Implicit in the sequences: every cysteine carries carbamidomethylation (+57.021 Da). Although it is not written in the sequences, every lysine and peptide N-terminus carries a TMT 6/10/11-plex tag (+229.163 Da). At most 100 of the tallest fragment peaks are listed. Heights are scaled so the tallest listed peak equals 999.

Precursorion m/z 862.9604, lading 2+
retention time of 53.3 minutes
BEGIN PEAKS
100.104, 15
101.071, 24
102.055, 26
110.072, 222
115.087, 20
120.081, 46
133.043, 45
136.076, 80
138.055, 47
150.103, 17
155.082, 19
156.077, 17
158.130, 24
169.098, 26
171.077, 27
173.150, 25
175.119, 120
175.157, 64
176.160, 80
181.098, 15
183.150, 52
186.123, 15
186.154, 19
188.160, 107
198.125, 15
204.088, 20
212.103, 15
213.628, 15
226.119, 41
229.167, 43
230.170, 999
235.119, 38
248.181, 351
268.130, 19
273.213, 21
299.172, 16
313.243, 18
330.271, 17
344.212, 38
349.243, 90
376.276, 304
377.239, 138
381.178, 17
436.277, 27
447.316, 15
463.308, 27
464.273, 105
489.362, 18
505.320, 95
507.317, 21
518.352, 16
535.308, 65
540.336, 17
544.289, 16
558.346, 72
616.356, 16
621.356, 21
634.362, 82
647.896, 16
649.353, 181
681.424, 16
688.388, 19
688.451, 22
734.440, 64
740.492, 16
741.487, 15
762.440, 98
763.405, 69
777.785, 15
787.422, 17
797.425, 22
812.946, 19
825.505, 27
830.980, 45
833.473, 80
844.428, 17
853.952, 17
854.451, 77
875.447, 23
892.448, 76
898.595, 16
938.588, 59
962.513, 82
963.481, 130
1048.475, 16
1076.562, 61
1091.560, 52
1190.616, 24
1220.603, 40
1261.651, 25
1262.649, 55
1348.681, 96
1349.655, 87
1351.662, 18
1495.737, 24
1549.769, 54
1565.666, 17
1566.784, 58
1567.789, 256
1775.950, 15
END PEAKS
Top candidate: FSANLAEEEEK (99%)
Mods: only the fixed ones | Elemental formula: C70[13C]8H123N15[15N]2O26 | Calculated monoisotopic mass: 1723.9034 Da | Mass error: +1.6 ppm | Matched intensity: 54% | Bonds covered: 10 of 10 | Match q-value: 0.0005 | Protein match: Myosin, heavy chain 11a, smooth muscle (MYH11, A0A669CGZ8) | Position in protein: 1018-1028 | Protein's organism: Oreochromis niloticus | Observed mass: 1723.906 Da | Cleavage: one end was not made by the enzyme
Assigned peaks:
102.06,imm E
120.08,imm F
230.17,tag ion
299.17,ANL internal
349.24,a1
376.28,y1
377.24,b1
436.28,a2
464.27,b2
505.32,y2
507.32,a3
535.31,b3
616.36,y3-H2O
621.36,a4
634.36,y3
649.35,b4
734.44,a5
762.44,b5
763.41,y4
833.47,b6
853.95,precursor-H2O++
854.45,precursor-NH3++
892.45,y5
962.51,b7
963.48,y6
1076.56,y7
1091.56,b8
1190.62,y8
1220.60,b9
1261.65,y9
1348.68,y10
1349.66,b10

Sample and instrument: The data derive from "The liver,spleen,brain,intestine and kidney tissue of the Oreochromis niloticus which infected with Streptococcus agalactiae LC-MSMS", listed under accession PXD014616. The origin of the sample is Oreochromis niloticus niloticus. Conditions of this sample: fraction: 5. Enzymatic digestion was performed using trypsin. Mass spectrometer: Q Exactive. Fragmentation method: HCD.